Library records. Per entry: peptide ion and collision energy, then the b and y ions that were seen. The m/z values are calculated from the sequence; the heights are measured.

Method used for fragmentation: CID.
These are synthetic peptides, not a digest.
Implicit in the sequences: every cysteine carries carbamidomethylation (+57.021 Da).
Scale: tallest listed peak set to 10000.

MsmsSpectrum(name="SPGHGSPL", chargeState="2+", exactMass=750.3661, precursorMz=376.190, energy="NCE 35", peaks={229.155: (10000, "y2"), 523.226: (7788, "b6"), 310.643: (6216, "b7(2+)"), 332.674: (1787, "y7(2+)"), 567.289: (739, "y6"), 436.194: (454, "b5"), 316.187: (424, "y3"), 185.092: (343, "b2"), 620.279: (175, "b7"), 664.341: (114, "y7"), 262.117: (82, "b6(2+)"), 132.102: (60, "y1"), 218.601: (39, "b5(2+)"), 242.114: (34, "b3"), 510.267: (33, "y5"), 284.148: (23, "y6(2+)"), 379.172: (18, "b4")})

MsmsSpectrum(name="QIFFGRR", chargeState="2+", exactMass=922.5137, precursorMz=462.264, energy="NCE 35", peaks={682.378: (10000, "y5"), 175.119: (7197, "y1"), 749.409: (5762, "b6"), 341.693: (5029, "y5(2+)"), 535.310: (4519, "y4"), 388.242: (3826, "y3"), 398.235: (3572, "y6(2+)"), 375.208: (2959, "b6(2+)"), 389.218: (2444, "b3"), 242.150: (2391, "b2"), 536.287: (1299, "b4"), 268.159: (1003, "y4(2+)"), 795.462: (725, "y6"), 331.220: (604, "y2"), 593.308: (197, "b5")})

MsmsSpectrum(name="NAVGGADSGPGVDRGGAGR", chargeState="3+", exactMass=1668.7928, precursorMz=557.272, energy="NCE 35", peaks={693.329: (10000, "y16(2+)"), 742.864: (3381, "y17(2+)"), 664.819: (1409, "y15(2+)"), 285.156: (925, "b3"), 543.276: (420, "y12(2+)"), 600.789: (363, "y13(2+)"), 499.760: (325, "y11(2+)"), 636.308: (276, "y14(2+)"), 186.087: (204, "b2"), 342.177: (156, "b4"), 471.249: (139, "y10(2+)"), 344.678: (123, "y7(2+)"), 684.319: (82, "b16(2+)"), 655.808: (68, "b15(2+)"), 672.295: (65, "b8"), 470.236: (64, "b6"), 585.263: (57, "b7"), 627.297: (31, "b14(2+)"), 573.322: (31, "y6"), 287.164: (29, "y6(2+)"), 399.199: (29, "b5"), 982.459: (25, "b12"), 729.316: (25, "b9"), 394.212: (25, "y8(2+)"), 778.382: (22, "y18(2+)"), 417.220: (19, "y5"), 748.348: (15, "b18(2+)"), 883.390: (11, "b11"), 719.837: (9, "b17(2+)"), 688.349: (7, "y7"), 787.417: (5, "y8"), 360.199: (4, "y4"), 844.438: (4, "y9"), 1097.486: (3, "b13"), 303.178: (2, "y3"), 1085.545: (2, "y12"), 941.491: (2, "y10"), 209.114: (1, "y5(2+)"), 175.119: (1, "y1"), 1253.587: (1, "b14")})

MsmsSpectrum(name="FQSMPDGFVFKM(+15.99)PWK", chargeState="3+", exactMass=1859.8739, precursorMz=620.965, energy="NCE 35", peaks={793.381: (10000, "y13(2+)"), 684.344: (1758, "y11(2+)"), 276.134: (966, "b2"), 749.865: (687, "y12(2+)"), 578.305: (359, "y9(2+)"), 857.410: (237, "y14(2+)"), 857.891: (237, "b14(2+)"), 476.260: (179, "y7(2+)"), 363.166: (140, "b3"), 577.280: (133, "y4"), 852.444: (91, "y6"), 494.207: (84, "b4"), 706.286: (61, "b6"), 430.245: (55, "y3"), 591.260: (52, "b5"), 705.375: (51, "y5"), 1009.445: (41, "b9"), 716.325: (39, "b12(2+)"), 910.376: (28, "b8"), 763.308: (27, "b7"), 1156.513: (27, "b10"), 635.818: (27, "y10(2+)"), 642.808: (25, "b11(2+)"), 951.512: (19, "y7"), 426.725: (16, "y6(2+)"), 549.794: (15, "y8(2+)"), 1155.602: (13, "y9"), 333.192: (13, "y2"), 289.144: (11, "y4(2+)"), 353.191: (11, "y5(2+)"), 1270.629: (4, "y10"), 1284.608: (2, "b11"), 1367.682: (1, "y11")})